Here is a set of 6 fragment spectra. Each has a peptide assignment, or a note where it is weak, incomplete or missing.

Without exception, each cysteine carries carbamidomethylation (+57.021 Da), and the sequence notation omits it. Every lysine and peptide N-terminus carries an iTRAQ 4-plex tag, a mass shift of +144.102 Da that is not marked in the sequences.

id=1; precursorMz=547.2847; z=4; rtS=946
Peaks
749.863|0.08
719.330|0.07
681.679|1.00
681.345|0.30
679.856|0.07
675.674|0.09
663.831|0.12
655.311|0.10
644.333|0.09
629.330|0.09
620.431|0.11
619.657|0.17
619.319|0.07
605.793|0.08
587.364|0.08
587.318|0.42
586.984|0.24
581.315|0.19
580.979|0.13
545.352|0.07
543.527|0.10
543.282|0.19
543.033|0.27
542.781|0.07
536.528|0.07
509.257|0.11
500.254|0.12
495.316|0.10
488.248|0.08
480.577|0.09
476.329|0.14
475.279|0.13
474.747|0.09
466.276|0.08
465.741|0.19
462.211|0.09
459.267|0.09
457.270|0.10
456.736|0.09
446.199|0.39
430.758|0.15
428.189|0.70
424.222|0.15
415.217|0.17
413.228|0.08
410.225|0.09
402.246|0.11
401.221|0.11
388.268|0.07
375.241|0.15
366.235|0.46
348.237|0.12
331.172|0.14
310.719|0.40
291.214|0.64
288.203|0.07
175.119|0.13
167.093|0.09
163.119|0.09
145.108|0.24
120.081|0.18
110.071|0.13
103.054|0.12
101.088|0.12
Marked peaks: y1 (291.214), y3 (620.431), y3^2 (310.719), y4^2 (375.241), y5^2 (430.758), y6^2 (466.276), y11^3 (580.979), y12^3 (619.319), b2 (331.172), b3 (446.199), b5^2 (424.222), b6^2 (474.747), b10^2 (719.330), y4-H2O^2 (366.235), y6-H2O^2 (457.270), b3-H2O (428.189), b5-H2O^2 (415.217), b6-H2O^2 (465.741), precursor-H2O^4 (542.781), precursor-NH3^4 (543.033), int(KE) (402.246), int(EGK) (459.267), immonium F (120.081), whole tag (145.108), precursor-NH3^4 M+1 (543.282), y11^3 M+1 (581.315)
Likeliest peptide: ADDKETCFAE(-18.01)EGKK
How sure: 45%
Alternatives: ADD(-18.01)KETCFAEEGKK [20%]; ADDKE(-18.01)TCFAEEGKK [15%]; ADDKETCFAEE(-18.01)GKK [5%]
From protein: Albumin (ALB, P02768)
Neutral mass: 2185.110 Da

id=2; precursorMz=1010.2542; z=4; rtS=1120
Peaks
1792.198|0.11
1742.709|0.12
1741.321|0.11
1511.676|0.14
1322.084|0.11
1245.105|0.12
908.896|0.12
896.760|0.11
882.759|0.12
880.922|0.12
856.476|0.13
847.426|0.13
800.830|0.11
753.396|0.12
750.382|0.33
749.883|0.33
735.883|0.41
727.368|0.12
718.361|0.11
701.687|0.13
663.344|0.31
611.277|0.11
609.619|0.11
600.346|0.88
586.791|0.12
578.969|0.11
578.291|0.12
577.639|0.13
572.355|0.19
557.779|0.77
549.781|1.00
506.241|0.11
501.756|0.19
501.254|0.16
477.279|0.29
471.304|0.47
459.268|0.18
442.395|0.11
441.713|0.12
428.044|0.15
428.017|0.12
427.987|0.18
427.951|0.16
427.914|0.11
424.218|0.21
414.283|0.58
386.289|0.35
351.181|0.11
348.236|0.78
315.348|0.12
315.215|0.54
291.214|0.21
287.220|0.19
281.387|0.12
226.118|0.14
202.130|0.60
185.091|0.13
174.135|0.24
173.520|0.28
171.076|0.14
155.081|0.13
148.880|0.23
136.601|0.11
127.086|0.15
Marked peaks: y1 (291.214), y2 (348.236), y3 (477.279), y5 (663.344), y7 (847.426), y7^2 (424.218), y9^2 (501.254), y10^2 (549.781), y11^2 (578.291), b1 (202.130), b2 (315.215), b3 (414.283), b4 (471.304), b5 (600.346), y3-H2O (459.268), a1 (174.135), a2 (287.220), a3 (386.289), a5 (572.355), int(GP-CO) (127.086), int(GP) (155.081), int(P(+15.99)G) (171.076), int(PS) (185.091), int(GPA) (226.118), y9^2 M+1 (501.756)
Likeliest peptide: GLVGEP(+15.99)GPAGSKGESGNKGEP(+15.99)GSAGP(+15.99)QGPPGPSGEEGK
How sure: 10%
Alternatives: GLVGEP(+15.99)GP(+15.99)AGSKGESGNKGEP(+15.99)GSAGPQGPPGPSGEEGK [10%]; GLVGEP(+15.99)GPAGSKGESGNKGEP(+15.99)GSAGPQGPP(+15.99)GPSGEEGK [10%]
Neutral mass: 4036.988 Da

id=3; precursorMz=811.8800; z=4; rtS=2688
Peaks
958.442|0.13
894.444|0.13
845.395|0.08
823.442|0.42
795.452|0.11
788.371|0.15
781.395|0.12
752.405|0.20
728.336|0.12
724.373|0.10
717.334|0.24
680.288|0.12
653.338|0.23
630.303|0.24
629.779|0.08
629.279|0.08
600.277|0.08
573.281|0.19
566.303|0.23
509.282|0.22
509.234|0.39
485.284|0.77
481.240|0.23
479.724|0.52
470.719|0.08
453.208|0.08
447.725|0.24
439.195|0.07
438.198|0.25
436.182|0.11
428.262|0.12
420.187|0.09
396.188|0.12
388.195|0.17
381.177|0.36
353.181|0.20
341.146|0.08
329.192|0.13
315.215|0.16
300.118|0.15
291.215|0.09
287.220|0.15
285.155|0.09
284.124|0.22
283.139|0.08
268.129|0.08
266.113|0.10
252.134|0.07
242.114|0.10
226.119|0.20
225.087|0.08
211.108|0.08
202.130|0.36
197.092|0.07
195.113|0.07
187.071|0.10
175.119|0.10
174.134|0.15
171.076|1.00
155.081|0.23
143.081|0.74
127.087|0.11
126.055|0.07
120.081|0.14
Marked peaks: y1 (175.119), y3 (329.192), y5 (573.281), y6 (630.303), y7 (717.334), y8 (788.371), y9 (845.395), y10 (958.442), y10^2 (479.724), y13^2 (629.279), b1 (202.130), b2 (315.215), b3 (428.262), b4 (485.284), b7 (752.405), b8 (823.442), y5-CH4SO (509.282), y6-CH4SO (566.303), y7-CH4SO (653.338), y8-CH4SO (724.373), y9-CH4SO (781.395), y10-CH4SO (894.444), y10-CH4SO^2 (447.725), y10-H2O^2 (470.719), a1 (174.134), a2 (287.220), a8 (795.452), int(P(+15.99)GA) (242.114), int(GPP) (252.134), int(PGE-H2O) (266.113), int(P(+15.99)GP) (268.129), int(GPQ) (283.139), int(PGE) (284.124), int(GEP(+15.99)) (300.118), int(P(+15.99)GPP(+15.99)) (381.177), int(P(+15.99)GPQ) (396.188), int(P(+15.99)GPP(+15.99)G) (438.198), int(P(+15.99)GPQG) (453.208), int(P(+15.99)GPP(+15.99)GA) (509.234), int(P(+15.99)GPQGF) (600.277), immonium F (120.081), y13^2 M+1 (629.779)
Likeliest peptide: GLP(+15.99)GPP(+15.99)GAP(+15.99)GPQGFQGPPGEP(+15.99)GEP(+15.99)GASGPM(+15.99)GPR
How sure: 35%
Alternatives: none
Neutral mass: 3243.491 Da

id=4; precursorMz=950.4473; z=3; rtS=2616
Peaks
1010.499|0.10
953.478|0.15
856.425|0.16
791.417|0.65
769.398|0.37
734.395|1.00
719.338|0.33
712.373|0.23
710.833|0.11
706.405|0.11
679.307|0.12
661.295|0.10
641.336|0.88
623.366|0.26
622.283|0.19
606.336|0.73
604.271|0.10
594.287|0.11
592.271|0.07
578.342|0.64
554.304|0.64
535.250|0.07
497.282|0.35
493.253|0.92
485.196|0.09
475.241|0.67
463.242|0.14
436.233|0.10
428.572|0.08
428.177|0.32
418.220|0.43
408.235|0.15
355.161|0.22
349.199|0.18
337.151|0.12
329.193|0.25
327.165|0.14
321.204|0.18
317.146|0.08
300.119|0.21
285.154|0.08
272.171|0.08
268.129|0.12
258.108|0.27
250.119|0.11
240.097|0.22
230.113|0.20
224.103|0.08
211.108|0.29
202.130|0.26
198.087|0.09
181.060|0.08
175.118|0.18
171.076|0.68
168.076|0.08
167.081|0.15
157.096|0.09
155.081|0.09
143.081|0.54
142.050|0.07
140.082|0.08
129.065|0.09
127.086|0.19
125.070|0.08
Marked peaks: y1 (175.118), y2 (272.171), y3 (329.193), y5 (497.282), y6 (554.304), y7 (641.336), y8 (712.373), y9 (769.398), y10 (856.425), y11 (953.478), y12 (1010.499), y16^2 (719.338), b1 (202.130), b2 (349.199), b3 (436.233), b4 (493.253), b5 (606.336), b6 (734.395), b7 (791.417), b3-H2O (418.220), b4-H2O (475.241), a2 (321.204), a3 (408.235), a5 (578.342), int(GP-CO) (127.086), int(GA) (129.065), int(P(+15.99)G-CO) (143.081), int(GP) (155.081), int(P(+15.99)G) (171.076), int(PP(+15.99)) (211.108), int(EQ-CO) (230.113), int(EQ-H2O) (240.097), int(EQ) (258.108), int(GPP(+15.99)) (268.129), int(P(+15.99)GE) (300.119), int(PP(+15.99)GS) (355.161), int(P(+15.99)GEQ) (428.177), int(P(+15.99)GEQG) (485.196), int(PP(+15.99)GPP(+15.99)G) (535.250)
Likeliest peptide: GFSGLQGPP(+15.99)GPP(+15.99)GSP(+15.99)GEQGPSGASGPAGPR
How sure: 30%
Alternatives: none
Neutral mass: 2848.320 Da

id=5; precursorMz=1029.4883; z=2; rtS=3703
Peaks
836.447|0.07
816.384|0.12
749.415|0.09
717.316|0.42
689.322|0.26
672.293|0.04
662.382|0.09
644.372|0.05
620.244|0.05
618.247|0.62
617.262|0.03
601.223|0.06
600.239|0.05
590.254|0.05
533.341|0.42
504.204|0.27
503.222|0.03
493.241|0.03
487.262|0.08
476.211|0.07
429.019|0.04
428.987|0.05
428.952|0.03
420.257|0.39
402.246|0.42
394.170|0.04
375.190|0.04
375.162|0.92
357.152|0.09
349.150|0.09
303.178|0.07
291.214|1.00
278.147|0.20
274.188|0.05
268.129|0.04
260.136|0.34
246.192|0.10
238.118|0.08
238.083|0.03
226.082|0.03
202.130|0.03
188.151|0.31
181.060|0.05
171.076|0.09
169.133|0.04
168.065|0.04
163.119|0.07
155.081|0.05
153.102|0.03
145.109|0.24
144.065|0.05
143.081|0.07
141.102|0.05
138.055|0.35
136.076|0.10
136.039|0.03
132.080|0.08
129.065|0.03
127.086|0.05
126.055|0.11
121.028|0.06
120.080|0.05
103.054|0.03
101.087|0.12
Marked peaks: y1 (291.214), y2 (420.257), y3 (533.341), y4 (662.382), y5 (749.415), y6 (836.447), b1 (260.136), b2 (375.162), b3 (504.204), b4 (618.247), b5 (717.316), b6 (816.384), y1-NH3 (274.188), y2-H2O (402.246), y4-H2O (644.372), b2-H2O (357.152), b4-H2O (600.239), b4-NH3 (601.223), a3 (476.211), a4 (590.254), a5 (689.322), immonium Y (136.076), whole tag (145.109)
Likeliest peptide: DN(+0.98)ENVVNEYSSELEK
How sure: 99%
Alternatives: none
Elemental formula: C81[13C]6H136N20[15N]2O35
From protein: Fibrinogen beta chain (FGB, P02675)
Neutral mass: 2056.962 Da

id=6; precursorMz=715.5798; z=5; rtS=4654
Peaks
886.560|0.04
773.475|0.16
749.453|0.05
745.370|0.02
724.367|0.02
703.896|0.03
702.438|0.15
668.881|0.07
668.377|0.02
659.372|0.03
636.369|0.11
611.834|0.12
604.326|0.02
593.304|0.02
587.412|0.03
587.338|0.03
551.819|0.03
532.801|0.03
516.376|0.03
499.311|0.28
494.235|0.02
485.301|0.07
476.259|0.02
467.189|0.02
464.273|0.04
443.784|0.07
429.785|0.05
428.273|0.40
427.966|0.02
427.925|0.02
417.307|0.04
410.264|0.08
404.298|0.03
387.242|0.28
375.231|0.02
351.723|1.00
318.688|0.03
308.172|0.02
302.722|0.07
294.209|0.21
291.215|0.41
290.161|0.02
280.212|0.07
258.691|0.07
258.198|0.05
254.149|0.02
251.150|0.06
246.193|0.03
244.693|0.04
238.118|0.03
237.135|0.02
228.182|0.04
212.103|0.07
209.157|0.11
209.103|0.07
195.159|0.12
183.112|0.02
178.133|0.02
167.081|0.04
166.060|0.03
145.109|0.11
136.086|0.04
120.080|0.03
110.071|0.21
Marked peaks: y1 (291.215), y2 (428.273), y3 (499.311), y4 (636.369), y4^2 (318.688), y5 (749.453), y5^2 (375.231), y7^2 (476.259), y8^2 (532.801), y10^2 (611.834), y11^2 (668.377), y12^2 (703.896), b1 (417.307), b1^2 (209.157), b2 (516.376), b2^2 (258.691), b3 (587.412), b3^2 (294.209), b4 (702.438), b4^2 (351.723), b5 (773.475), b5^2 (387.242), b6 (886.560), b6^2 (443.784), b8^2 (551.819), b9^2 (587.338), y2-H2O (410.264), y11-H2O^2 (659.372), b7-H2O^2 (485.301), int(AH) (209.103), int(PN) (212.103), int(HV) (237.135), int(LH) (251.150), int(VAH) (308.172), int(HVDD) (467.189), immonium H (110.071), whole tag (145.109)
Likeliest peptide: KVADALTN(+0.98)AVAHVDDM(+15.99)PNALSALSDLHAHK
How sure: 65%
Alternatives: KVADALTN(+0.98)AVAHVDDMP(+15.99)NALSALSDLHAHK [30%]
From protein: Hemoglobin subunit alpha (HBA1, P69905)
Neutral mass: 3572.863 Da

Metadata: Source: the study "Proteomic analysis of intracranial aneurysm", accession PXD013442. Taxon: Homo sapiens. Experimental condition: material: brain vessel tissue; groups in itraq mix: control and three intracranial aneurysm subgroups (pooled). Peptides were generated by digestion with trypsin. For these measurements the instrument was LTQ Orbitrap and fragmentation was done by HCD.